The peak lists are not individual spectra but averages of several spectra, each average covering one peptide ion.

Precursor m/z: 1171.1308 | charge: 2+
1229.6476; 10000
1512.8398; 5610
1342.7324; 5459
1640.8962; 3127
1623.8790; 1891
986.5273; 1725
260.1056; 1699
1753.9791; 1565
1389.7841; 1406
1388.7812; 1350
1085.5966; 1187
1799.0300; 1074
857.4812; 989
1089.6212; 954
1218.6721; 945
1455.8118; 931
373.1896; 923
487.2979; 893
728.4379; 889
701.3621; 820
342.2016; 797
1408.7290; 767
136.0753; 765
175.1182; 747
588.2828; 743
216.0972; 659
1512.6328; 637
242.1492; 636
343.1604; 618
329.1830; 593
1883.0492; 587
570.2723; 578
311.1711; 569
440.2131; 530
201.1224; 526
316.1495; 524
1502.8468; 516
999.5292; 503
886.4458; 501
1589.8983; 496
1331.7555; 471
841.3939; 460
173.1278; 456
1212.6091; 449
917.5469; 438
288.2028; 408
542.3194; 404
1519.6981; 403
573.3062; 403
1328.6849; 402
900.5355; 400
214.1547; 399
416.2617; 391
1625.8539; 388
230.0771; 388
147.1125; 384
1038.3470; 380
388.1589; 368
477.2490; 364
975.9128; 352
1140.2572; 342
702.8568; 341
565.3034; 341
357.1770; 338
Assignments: 175.1182 = y1+, 288.2028 = y2+, 416.2617 = y3+, 487.2979 = y4+, 728.4379 = y6+, 857.4812 = y7+, 986.5273 = y8+, 1085.5966 = y9+, 1229.6476 = y11+, 1342.7324 = y12+, 1455.8118 = y13+, 1512.8398 = y14+, 1640.8962 = y15+, 1753.9791 = y16+, 260.1056 = b2+, 373.1896 = b3+, 588.2828 = b5+, 701.3621 = b6+, 886.4458 = b8+, 999.5292 = b9+, 1212.6091 = y11-NH3+, 1623.8790 = y15-NH3+, 570.2723 = b5-H2O+, 173.1278 = LS-CO internal, 201.1224 = LS internal, 214.1547 = QL-CO internal, 216.0972 = SQ internal, 242.1492 = QL internal, 311.1711 = QLS-H2O internal, 316.1495 = SVE internal, 329.1830 = QLS internal
Putative peptide: MQLSQIQGLIGSVEEQLAQLR - very high
Mods: none; Monoisotopic mass: 2340.2471 Da; Backbone bonds with an ion: 16 of 20

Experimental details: Organism of origin: Homo sapiens. The peptide ions were fragmented by HCD.